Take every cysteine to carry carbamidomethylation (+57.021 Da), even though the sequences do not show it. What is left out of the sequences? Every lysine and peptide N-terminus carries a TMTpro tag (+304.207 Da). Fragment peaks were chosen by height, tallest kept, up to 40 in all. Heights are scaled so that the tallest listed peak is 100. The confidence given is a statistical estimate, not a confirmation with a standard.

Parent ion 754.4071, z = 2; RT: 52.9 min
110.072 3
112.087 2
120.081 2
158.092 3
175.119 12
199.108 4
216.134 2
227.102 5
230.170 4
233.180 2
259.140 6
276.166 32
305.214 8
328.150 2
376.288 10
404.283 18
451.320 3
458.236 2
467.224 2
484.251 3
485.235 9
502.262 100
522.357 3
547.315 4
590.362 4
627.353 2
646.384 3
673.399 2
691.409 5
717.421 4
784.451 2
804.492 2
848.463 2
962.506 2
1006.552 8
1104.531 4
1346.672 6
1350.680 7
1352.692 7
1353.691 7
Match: VWTLSDPETR (0.99)
Chemical formula: C61[13C]7H107N15[15N]2O21
Precursor error: -0.4 ppm
Bond coverage: 7 of 9
Protein match: WD repeat-containing protein 1 (WDR1, O75083)
Observed mass: 1506.800 Da
Cleavage: one end was not made by the enzyme
Residues the ladder does not order: S5-D6, P7-E8
What each peak is:
112.087 immonium R-NH3
158.092 y1-NH3
175.119 y1
199.108 internal-PE-CO
227.102 internal-PE
259.140 y2-NH3
276.166 y2
305.214 whole tag
328.150 internal-PET
376.288 a1
404.283 b1
484.251 y4-H2O
485.235 y4-NH3
502.262 y4
590.362 b2
673.399 b3-H2O
691.409 b3
804.492 b4
1006.552 b6
1104.531 y9

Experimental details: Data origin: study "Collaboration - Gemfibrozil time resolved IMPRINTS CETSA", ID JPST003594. organism=Homo sapiens. The sample: strain: PC3; fraction: 12. Digestion was done with trypsin. MS2 spectra: HCD, acquired on Q Exactive.